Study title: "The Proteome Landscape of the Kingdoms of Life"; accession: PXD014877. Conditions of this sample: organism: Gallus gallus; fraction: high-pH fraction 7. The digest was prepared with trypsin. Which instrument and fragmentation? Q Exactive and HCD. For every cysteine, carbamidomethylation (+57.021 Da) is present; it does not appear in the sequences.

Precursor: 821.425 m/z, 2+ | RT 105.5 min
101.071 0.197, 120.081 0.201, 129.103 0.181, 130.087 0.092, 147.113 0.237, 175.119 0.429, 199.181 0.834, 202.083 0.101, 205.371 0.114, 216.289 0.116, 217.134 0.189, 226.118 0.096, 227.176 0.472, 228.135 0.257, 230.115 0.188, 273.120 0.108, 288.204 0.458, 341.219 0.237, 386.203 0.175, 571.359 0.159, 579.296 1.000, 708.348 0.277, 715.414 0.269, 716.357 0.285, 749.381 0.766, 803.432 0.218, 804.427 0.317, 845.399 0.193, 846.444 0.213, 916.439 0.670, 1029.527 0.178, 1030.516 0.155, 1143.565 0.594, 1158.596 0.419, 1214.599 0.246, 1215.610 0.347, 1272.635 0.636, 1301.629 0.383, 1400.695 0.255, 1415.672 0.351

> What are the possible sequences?
LLNSANIAEHPGFMK, 99%

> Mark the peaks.
imm F (120.081), y1-H2O (129.103), y1-NH3 (130.087), y1 (147.113), a2 (199.181), int. NS (202.083), b2 (227.176), int. LN (228.135), int. NSA (273.120), b3 (341.219), int. LNSA (386.203), y5 (579.296), y13(2+) (708.348), y6 (716.357), y7 (845.399), y8 (916.439), y9 (1029.527), y10 (1143.565), y11 (1214.599), y11 M+1 (1215.610), y12 (1301.629), y13 (1415.672)